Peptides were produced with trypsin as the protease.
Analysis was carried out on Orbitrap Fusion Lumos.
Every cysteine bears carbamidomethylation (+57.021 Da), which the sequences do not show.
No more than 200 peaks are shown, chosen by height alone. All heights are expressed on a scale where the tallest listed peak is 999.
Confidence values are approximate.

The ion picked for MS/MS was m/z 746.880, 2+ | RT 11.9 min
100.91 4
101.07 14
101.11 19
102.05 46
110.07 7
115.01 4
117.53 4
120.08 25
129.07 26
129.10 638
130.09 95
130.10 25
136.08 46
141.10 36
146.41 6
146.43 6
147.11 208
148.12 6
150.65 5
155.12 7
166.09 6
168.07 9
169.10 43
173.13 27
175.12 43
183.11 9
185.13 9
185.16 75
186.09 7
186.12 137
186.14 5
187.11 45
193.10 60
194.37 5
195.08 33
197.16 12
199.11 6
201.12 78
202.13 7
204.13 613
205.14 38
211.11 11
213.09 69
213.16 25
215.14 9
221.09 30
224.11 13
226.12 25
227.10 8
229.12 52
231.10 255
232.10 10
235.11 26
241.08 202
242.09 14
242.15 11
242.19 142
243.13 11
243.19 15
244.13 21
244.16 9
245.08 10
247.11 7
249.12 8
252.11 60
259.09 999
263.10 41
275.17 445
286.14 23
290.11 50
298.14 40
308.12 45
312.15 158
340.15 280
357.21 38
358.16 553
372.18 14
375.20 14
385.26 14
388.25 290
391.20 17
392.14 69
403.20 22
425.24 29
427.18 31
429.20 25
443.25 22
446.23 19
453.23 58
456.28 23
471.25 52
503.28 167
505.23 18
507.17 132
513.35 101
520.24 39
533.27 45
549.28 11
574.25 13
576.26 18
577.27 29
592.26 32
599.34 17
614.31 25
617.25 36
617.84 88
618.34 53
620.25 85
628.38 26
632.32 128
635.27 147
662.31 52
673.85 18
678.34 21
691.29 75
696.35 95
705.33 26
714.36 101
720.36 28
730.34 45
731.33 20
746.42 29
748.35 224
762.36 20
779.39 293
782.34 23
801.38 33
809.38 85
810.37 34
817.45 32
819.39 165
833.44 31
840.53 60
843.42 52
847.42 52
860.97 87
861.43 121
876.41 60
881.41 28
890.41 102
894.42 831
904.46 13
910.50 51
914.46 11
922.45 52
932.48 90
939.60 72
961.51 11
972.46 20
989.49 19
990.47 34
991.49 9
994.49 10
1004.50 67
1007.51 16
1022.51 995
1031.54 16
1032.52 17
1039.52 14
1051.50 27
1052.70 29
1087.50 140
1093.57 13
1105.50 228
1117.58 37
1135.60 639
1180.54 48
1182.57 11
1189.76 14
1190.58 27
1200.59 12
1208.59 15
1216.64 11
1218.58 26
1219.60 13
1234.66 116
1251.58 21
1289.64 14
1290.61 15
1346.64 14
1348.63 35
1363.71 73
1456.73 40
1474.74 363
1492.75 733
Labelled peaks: 147.11 -> y1 +K, 204.13 -> y2 +G, 275.17 -> y3 +A, 388.25 -> y4 +L, 503.28 -> y5 +D, 632.32 -> y6 +E, 779.39 -> y7 +F, 894.42 -> y8 +D, 1022.51 -> y9 +K, 1135.60 -> y10 +L, 1234.66 -> y11 +V, 617.84 -> y11^2+, 1363.71 -> y12 +E, 259.09 -> b2 +EE, 358.16 -> b3 +V, 471.25 -> b4 +L, 599.34 -> b5 +K, 714.36 -> b6 +D, 861.43 -> b7 +F, 990.47 -> b8 +E, 1105.50 -> b9 +D, 1218.58 -> b10 +L, 1346.64 -> b12 +AG, 129.10 -> y1-H2O, 130.09 -> y1-NH3, 186.12 -> y2-H2O, 187.11 -> y2-NH3, 614.31 -> y6-H2O, 762.36 -> y7-NH3, 876.41 -> y8-H2O, 1004.50 -> y9-H2O, 1117.58 -> y10-H2O, 241.08 -> b2-H2O, 340.15 -> b3-H2O, 453.23 -> b4-H2O, 696.35 -> b6-H2O, 843.42 -> b7-H2O, 972.46 -> b8-H2O, 1087.50 -> b9-H2O, 1200.59 -> b10-H2O, 102.05 -> a1, 231.10 -> a2, 443.25 -> a4, 833.44 -> a7, 1492.75 -> p, 101.07 -> int. AG-CO, 129.07 -> int. AG, 185.13 -> int. LA, 185.16 -> int. VL-CO, 201.12 -> int. EV-CO, 211.11 -> int. EV-H2O, 213.16 -> int. VL, 229.12 -> int. EV, 235.11 -> int. DF-CO, 242.19 -> int. LK, 244.13 -> int. KD, 245.08 -> int. ED, 263.10 -> int. DF, 357.21 -> int. LKD, 391.20 -> int. KDF, 392.14 -> int. DFE, 429.20 -> int. EDLA, 456.28 -> int. VLKD, 505.23 -> int. FEDL, 507.17 -> int. DFED, 520.24 -> int. KDFE, 101.11 -> imm. K, 120.08 -> imm. F, 130.10 -> y1-H2O M+1, 148.12 -> y1 M+1, 202.13 -> int. EV-CO M+1, 205.14 -> y2 M+1, 232.10 -> a2 M+1, 242.09 -> b2-H2O M+1, 243.19 -> int. LK M+1
ID: EEVLKDFEDLAGK (prob. 99%)
Mods: none
Monoisotopic mass: 1491.7457 Da
Measured neutral mass: 1491.745 Da